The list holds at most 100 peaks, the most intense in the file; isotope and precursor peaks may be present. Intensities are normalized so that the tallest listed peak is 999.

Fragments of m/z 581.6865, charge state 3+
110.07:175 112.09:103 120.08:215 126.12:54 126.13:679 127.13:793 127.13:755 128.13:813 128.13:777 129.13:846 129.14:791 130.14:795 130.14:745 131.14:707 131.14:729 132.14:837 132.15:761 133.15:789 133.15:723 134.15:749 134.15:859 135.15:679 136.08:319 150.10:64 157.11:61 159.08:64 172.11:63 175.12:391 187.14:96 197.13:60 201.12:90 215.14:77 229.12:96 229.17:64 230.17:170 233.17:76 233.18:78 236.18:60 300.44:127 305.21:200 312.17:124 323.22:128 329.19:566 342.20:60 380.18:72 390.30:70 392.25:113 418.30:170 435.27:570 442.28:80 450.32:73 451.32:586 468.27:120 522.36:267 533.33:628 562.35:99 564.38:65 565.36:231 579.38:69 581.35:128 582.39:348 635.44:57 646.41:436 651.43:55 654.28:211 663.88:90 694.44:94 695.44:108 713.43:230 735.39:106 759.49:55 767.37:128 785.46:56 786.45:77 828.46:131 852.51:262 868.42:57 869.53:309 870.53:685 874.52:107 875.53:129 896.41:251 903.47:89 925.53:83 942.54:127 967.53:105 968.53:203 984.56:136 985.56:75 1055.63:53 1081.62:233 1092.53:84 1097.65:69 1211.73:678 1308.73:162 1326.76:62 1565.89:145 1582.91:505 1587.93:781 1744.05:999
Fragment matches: R-NH3 immonium = 112.09; reporter = 126.12; reporter = 126.13; reporter = 127.13; reporter = 127.13; reporter = 128.13; reporter = 128.13; reporter = 129.13; reporter = 129.14; reporter = 130.14; reporter = 130.14; reporter = 131.14; reporter = 131.14; reporter = 132.14; reporter = 132.15; reporter = 133.15; reporter = 133.15; reporter = 134.15; reporter = 134.15; reporter = 135.15; y1-H2O = 157.11; y1 = 175.12; tag ion = 305.21; y3-NH3 = 312.17; y3 = 329.19; internal DIL = 342.20; a1 = 390.30; b1 = 418.30; y8 2+ = 435.27; y4-NH3 = 468.27; b2 = 533.33; b3 = 646.41; y6-NH3 = 694.44; b4 = 759.49; y8-NH3 = 852.51; y8 = 869.53; b5 = 874.52; y9-NH3 = 967.53; y9 = 984.56; y9 isotope = 985.56; y10 = 1097.65; y12-NH3 = 1308.73
Possible sequences:
1. [TMTpro]-IDILDSALLRPGR (0.99)
PTMs: a TMTpro tag on the N-terminus
Formula: C71[13C]7H136N20[15N]2O22
Monoisotopic mass: 1742.0375 Da
Backbone bonds with an ion: 7 of 12
From protein: 26S proteasome regulatory subunit 8 (PSMC5, P62195)
Protein positions: 298-310
Organism: Homo sapiens
Observed mass: 1742.038 Da

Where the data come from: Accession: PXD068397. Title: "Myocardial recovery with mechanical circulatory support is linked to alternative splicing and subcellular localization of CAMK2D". Organism: Homo sapiens. The digesting enzyme was trypsin. The data come from Q Exactive HF-X. Fragments with a clear isotope pattern were recalculated as singly charged ions.